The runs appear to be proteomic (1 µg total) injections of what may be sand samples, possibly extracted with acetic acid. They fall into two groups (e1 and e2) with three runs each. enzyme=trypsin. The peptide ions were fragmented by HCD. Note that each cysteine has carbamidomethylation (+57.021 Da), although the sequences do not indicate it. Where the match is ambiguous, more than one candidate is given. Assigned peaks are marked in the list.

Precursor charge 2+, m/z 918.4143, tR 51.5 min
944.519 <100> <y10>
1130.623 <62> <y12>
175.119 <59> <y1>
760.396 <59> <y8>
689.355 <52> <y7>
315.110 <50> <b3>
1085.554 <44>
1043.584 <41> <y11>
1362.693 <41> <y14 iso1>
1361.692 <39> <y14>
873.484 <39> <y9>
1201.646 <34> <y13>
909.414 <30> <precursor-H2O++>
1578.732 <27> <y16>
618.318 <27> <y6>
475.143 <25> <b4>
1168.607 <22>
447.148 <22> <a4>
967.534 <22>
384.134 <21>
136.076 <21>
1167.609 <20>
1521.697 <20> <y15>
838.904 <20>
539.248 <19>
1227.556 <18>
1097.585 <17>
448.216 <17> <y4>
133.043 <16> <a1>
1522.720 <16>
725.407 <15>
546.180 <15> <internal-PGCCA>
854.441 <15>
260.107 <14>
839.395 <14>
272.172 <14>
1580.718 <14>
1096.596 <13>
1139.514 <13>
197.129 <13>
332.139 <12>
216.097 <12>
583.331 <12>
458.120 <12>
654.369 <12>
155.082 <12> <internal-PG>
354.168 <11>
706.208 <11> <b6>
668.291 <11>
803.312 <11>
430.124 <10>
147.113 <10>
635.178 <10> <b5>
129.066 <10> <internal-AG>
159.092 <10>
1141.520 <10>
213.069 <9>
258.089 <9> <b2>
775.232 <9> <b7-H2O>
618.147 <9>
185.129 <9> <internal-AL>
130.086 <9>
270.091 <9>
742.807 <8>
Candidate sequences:
- CPGCCASVALAAGLSADR	very strong
Formula: C72H122N24O26S3; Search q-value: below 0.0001; Observed mass: 1834.814 Da; Residues the ladder does not order: C1-P2, G13-L14, S15-D17